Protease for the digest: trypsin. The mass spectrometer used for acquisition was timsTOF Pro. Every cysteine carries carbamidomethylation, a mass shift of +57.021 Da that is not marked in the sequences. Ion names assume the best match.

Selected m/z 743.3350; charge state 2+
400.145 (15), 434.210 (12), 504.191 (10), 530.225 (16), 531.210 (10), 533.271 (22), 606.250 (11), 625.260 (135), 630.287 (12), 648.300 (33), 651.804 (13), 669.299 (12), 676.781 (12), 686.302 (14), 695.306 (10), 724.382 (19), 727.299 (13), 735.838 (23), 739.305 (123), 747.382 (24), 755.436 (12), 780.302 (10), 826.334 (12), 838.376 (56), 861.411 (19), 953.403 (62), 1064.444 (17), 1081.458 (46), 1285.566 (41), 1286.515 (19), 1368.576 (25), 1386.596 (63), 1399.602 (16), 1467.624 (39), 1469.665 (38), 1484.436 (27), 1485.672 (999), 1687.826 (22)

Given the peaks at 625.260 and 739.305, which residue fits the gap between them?
The gap equals 114.045 and corresponds to asparagine (N), which has a residue mass of 114.043.

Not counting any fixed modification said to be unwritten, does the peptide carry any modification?
The answer is no.

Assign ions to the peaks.
prec (1485.672), y5 (625.260), y6 (739.305), y12 (1386.596), y8 (953.403), y7 (838.376), y9 (1081.458), y11 (1285.566), b6 (648.300), y12-H2O (1368.576), b7 (747.382), b5 (533.271), b8 (861.411), y9-NH3 (1064.444), y3 (400.145), b6-H2O (630.287), y10-NH3++ (606.250)

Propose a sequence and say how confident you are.
  VTGFQDVNPQDEH, probability 0.99

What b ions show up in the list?
b5, b6, b7 and b8.

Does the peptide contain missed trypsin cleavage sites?
No missed sites.

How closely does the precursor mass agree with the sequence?
Theoretical m/z = 743.3339, thus error = +1.5 ppm.

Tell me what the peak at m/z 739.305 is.
The m/z 739.305 peak is y6, meaning the last 6 residues (NPQDEH), charge 1+.